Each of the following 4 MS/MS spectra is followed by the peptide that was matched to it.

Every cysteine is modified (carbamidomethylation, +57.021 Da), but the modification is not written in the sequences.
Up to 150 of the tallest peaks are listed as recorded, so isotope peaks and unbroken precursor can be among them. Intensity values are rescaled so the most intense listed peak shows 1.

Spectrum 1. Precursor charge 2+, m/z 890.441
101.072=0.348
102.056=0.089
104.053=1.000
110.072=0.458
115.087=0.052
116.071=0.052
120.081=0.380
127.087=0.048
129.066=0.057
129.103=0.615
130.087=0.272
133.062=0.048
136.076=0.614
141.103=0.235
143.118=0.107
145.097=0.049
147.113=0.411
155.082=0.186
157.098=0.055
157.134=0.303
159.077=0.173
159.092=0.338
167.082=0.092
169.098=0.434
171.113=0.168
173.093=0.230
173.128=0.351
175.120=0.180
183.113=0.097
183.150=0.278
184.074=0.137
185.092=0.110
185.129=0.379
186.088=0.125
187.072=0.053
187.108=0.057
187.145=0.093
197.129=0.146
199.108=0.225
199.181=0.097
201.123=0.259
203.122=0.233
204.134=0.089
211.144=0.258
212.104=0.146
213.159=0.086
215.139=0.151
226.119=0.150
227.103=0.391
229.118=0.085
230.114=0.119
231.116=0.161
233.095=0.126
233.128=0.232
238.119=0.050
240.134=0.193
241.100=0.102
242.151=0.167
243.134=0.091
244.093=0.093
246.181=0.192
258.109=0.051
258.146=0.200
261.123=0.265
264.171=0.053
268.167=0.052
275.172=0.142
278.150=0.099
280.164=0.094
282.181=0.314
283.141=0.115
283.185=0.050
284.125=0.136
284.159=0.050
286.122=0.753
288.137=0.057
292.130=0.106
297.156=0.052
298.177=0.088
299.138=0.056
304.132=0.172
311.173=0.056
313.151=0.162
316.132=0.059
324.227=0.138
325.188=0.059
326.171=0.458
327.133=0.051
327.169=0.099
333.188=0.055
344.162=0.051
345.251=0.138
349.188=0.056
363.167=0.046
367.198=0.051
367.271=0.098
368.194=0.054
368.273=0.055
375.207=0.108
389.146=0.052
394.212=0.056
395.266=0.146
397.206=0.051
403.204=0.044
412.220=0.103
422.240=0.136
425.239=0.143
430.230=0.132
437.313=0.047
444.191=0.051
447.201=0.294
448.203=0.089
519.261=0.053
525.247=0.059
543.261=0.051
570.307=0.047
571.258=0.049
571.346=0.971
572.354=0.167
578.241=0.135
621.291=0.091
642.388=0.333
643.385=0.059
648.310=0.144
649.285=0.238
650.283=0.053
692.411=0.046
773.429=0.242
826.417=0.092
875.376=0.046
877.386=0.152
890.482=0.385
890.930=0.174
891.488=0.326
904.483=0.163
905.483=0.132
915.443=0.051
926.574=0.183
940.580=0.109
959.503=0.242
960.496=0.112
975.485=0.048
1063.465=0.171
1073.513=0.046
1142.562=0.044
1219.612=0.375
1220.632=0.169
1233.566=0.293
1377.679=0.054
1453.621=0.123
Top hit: ATMVGTPYWMAPEVVK (confidence 99%)
Interpreted peaks:
104.05,M immonium
571.35,y5
286.12,b3-H2O
129.10,y1-H2O
136.08,Y immonium
326.17,int. PEV
147.11,y1
1219.61,y10
159.09,W immonium
642.39,y6
447.20,int. PYW
130.09,y1-NH3
773.43,y7
959.50,y8
649.29,int. PYWMA
173.09,b2
258.15,int. VGT
240.13,int. VGT-H2O
246.18,y2
155.08,b2-H2O
304.13,b3
572.35,y5 13C
425.24,int. PEVV
345.25,y3
578.24,int. PYWM
375.21,a4
448.20,int. PYW 13C
102.06,E immonium
288.14,int. MVG
1377.68,y12
650.28,int. PYWMA 13C
397.21,int. APEV
543.26,b6-H2O
145.10,a2
403.20,b4

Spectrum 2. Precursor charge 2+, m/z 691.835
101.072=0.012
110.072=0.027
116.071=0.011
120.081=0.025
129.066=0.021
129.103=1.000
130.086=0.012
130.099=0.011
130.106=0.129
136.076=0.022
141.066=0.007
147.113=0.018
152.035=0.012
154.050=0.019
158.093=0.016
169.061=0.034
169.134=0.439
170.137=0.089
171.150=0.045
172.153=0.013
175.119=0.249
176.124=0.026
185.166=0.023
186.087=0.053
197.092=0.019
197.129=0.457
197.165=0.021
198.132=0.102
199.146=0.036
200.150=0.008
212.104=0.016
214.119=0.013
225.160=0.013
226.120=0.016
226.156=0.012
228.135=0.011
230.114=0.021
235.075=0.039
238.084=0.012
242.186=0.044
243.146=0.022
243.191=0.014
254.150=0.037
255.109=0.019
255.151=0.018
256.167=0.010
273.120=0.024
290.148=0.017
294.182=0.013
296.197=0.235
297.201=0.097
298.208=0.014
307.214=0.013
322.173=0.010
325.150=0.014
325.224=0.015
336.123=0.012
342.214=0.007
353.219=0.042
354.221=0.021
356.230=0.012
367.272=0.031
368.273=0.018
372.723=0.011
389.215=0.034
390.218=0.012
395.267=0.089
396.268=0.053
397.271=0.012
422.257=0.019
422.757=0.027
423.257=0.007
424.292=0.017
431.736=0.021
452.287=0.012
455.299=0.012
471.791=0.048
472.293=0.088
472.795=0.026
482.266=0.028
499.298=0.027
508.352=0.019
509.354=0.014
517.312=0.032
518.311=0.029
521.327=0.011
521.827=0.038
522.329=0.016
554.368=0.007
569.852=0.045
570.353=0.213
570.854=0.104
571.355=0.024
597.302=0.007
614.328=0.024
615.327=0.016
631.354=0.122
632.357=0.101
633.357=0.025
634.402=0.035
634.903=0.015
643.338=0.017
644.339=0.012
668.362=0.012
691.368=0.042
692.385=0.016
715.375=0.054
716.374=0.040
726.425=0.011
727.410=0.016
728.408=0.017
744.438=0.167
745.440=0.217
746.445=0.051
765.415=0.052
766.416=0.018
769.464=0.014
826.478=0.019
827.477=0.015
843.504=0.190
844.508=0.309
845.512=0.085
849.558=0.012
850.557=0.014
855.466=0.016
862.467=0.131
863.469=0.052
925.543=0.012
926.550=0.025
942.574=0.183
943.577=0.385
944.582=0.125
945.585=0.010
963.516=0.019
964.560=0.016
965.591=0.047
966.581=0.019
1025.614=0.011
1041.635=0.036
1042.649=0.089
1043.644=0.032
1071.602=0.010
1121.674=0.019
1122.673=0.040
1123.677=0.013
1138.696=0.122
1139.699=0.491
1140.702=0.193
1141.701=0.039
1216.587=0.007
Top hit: GQSM[Oxidation]TPPSVSTFK (confidence 90%)
Interpreted peaks:
129.10,y1-H2O
862.47,y8
130.11,y1-H2O 13C
186.09,b2
863.47,y8 13C
765.42,y7
169.06,b2-NH3
482.27,y4
120.08,F immonium
273.12,b3
431.74,y8²⁺
963.52,y9
255.11,b3-H2O
766.42,y7 13C
147.11,y1
158.09,a2
294.18,y2
668.36,y6
101.07,Q immonium
130.09,y1-NH3

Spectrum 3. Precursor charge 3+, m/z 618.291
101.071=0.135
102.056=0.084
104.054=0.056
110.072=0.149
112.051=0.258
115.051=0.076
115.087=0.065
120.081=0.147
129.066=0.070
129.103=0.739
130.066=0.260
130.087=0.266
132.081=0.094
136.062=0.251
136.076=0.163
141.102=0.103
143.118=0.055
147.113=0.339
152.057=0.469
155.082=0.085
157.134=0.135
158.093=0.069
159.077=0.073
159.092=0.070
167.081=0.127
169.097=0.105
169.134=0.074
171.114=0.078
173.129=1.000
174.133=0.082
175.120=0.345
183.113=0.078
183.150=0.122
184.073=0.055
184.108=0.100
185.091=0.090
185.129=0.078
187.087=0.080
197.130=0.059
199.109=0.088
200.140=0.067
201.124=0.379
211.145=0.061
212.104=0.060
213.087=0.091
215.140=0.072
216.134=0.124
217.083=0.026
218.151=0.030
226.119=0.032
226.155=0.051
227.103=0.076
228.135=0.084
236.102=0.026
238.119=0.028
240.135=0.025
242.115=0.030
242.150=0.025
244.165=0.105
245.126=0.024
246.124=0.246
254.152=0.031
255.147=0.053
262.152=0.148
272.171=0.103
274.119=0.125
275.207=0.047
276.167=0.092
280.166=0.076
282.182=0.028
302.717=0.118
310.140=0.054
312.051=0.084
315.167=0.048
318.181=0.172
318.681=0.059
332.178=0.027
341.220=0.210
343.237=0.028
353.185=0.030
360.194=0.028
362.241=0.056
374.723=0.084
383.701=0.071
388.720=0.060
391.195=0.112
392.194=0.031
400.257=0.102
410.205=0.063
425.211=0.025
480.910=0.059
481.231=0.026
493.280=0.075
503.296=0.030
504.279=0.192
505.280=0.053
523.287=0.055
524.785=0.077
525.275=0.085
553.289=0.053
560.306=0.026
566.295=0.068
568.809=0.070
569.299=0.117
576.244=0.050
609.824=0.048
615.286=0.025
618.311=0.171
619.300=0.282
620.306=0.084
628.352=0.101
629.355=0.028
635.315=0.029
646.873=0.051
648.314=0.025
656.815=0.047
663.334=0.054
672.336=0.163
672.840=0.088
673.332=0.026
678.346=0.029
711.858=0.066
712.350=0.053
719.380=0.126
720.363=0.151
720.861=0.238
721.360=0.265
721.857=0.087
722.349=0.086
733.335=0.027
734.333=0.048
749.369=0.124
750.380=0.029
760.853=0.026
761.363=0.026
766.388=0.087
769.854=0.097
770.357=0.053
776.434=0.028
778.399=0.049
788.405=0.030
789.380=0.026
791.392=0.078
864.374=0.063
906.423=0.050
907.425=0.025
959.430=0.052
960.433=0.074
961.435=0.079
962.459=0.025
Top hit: SLNPPDSKQS[Phospho]PEMSKK (confidence 95%) or SLNPPDS[Phospho]KQSPEMSKK (confidence 5%)
Interpreted peaks for the leading candidate:
173.13,a2
129.10,y1-H2O
201.12,b2
147.11,y1
130.09,y1-NH3
721.36,y13-H3PO4²⁺ 13C
720.86,y13-H3PO4²⁺
672.34,y12-H3PO4²⁺
101.07,Q immonium
719.38,y6
769.85,y13²⁺
672.84,y12-H3PO4²⁺ 13C
721.86,y13-H3PO4²⁺ 13C2
102.06,E immonium
174.13,a2 13C
183.11,b2-H2O
493.28,y4
566.30,y10-H3PO4²⁺
104.05,M immonium
362.24,y3
310.14,int. PPD
770.36,y13²⁺ 13C
315.17,b3
275.21,y2
788.41,y7-H3PO4
360.19,y6²⁺
760.85,y13-H2O²⁺
615.29,y10²⁺

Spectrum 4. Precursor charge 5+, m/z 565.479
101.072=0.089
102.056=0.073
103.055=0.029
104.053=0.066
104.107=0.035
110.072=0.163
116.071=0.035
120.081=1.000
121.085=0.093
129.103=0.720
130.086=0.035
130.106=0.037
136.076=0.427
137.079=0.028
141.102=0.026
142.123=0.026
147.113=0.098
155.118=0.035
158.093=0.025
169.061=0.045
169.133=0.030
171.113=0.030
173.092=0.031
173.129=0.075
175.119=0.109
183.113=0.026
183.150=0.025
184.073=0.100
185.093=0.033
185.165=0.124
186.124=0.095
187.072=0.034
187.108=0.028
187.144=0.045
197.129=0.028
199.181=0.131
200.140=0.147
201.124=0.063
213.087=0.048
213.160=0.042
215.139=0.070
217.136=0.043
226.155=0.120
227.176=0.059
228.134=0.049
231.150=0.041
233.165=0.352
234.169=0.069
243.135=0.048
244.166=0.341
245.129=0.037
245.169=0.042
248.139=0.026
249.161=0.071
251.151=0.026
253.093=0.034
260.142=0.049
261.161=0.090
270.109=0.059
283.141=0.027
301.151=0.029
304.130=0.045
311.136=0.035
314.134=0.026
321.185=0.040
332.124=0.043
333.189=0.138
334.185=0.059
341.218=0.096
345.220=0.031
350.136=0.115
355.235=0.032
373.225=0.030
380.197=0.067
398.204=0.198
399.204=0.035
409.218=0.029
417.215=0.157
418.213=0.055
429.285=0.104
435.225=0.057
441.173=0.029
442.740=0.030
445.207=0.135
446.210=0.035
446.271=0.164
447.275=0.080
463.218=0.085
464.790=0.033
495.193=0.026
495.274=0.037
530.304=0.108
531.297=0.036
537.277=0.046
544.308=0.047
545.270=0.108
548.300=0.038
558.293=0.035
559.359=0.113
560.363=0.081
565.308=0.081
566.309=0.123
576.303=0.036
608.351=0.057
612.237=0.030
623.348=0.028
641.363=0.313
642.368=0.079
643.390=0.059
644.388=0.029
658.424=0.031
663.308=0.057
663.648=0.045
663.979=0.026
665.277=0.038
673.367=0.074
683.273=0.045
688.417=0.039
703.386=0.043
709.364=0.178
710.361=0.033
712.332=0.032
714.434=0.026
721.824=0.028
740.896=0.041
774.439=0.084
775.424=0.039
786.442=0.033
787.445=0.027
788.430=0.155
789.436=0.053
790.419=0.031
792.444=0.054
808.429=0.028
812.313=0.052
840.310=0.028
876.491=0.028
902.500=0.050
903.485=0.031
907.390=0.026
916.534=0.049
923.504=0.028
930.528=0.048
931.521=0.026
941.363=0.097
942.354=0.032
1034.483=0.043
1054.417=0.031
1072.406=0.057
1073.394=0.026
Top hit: EGYILFITSDHGNAEEMKFPDGKPK (confidence 99%)
Interpreted peaks:
120.08,F immonium
129.10,y1-H2O
136.08,Y immonium
244.17,y2
641.36,y6
398.20,int. PDGK
110.07,H immonium
788.43,y7
445.21,b4-H2O
226.16,y2-H2O
350.14,b3
429.29,y4
147.11,y1
121.09,F immonium 13C
463.22,b4
642.37,y6 13C
102.06,a1
104.05,M immonium
270.11,int. PDG
435.23,a4
663.31,y18³⁺
789.44,y7 13C
916.53,y8
544.31,y5
169.06,b2-H2O
663.65,y18³⁺ 13C
332.12,b3-H2O
245.17,y2 13C
321.19,y6²⁺
130.11,y1-H2O 13C
576.30,b5
446.21,b4-H2O 13C
399.20,int. PDGK 13C
558.29,b5-H2O
130.09,y1-NH3
187.07,b2
355.24,y3-NH3
373.23,int. KFP
301.15,int. DGK
441.17,int. TSDH
623.35,y6-H2O
137.08,Y immonium 13C
663.98,y18³⁺ 13C2

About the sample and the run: Sample source (organism): Neurospora crassa. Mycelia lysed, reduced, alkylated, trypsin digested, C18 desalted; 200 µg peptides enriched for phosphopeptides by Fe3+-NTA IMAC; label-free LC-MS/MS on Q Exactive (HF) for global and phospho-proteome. Peptides were produced with trypsin as the protease.